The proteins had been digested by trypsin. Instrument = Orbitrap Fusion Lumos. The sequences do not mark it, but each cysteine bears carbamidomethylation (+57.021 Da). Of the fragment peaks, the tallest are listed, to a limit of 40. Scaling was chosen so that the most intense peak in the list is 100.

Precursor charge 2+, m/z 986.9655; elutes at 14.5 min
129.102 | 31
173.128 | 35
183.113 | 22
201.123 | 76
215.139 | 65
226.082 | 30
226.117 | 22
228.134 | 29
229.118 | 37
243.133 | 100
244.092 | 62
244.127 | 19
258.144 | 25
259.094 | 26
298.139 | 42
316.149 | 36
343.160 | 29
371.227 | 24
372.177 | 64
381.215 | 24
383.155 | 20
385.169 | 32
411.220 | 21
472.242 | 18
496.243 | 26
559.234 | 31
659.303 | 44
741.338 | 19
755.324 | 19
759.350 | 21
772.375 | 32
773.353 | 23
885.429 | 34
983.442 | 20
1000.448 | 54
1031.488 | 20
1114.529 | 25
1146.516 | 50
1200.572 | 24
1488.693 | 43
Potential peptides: {"IEELNDLDMQLYDYAK": "99%"}
Calculated monoisotopic mass: 1971.9136 Da
Mass error: +1.5 ppm
Share of listed intensity explained: 42%
Order not shown by the fragments: I1-E2, N5-L7, M9-L11, Y14-K16
Interpreted peaks: 243.133 = b2+; 201.123 = y2-NH3+; 215.139 = a2+; 372.177 = b3+; 1146.516 = y9+; 659.303 = y5+; 1488.693 = y12+; 129.102 = y1-H2O+; 343.160 = internal LND; 496.243 = y4+; 381.215 = y3+; 1031.488 = y8+